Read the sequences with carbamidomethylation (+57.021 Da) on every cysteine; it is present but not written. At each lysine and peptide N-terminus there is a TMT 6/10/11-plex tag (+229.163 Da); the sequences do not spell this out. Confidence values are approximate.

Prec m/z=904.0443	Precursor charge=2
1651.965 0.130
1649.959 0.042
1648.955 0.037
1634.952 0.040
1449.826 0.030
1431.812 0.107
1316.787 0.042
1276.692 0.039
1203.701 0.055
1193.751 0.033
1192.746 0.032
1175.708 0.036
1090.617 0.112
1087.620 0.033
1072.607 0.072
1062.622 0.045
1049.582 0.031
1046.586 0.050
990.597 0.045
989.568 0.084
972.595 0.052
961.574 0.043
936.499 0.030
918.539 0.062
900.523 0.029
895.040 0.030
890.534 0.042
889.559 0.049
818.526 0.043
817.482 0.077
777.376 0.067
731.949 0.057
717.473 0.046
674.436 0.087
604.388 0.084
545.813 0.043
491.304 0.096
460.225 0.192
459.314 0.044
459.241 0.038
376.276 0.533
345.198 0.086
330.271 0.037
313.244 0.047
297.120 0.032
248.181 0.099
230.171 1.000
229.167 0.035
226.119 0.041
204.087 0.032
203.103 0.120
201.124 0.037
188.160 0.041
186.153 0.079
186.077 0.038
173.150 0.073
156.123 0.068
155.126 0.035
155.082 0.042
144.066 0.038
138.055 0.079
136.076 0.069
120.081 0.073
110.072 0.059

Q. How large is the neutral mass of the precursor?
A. Multiplying (m/z − 1.00728) by 2 gives a neutral mass of 1806.074 Da.

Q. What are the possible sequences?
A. DN[+0.9840]KTATILDK (prob. 99%)

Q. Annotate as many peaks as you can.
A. 230.171 tag ion | 345.198 b1 | 376.276 y1 | 459.314 int KT | 460.225 b2 | 491.304 y2 | 545.813 b6²⁺ | 604.388 y3 | 674.436 y8²⁺ | 717.473 y4 | 731.949 y9²⁺ | 817.482 b3 | 818.526 y5 | 889.559 y6 | 890.534 a4 | 895.040 precursor-H2O²⁺ | 900.523 b4-H2O | 918.539 b4 | 961.574 a5 | 972.595 y7-H2O | 989.568 b5 | 990.597 y7 | 1062.622 a6 | 1072.607 b6-H2O | 1090.617 b6 | 1175.708 a7 | 1203.701 b7 | 1316.787 b8 | 1431.812 b9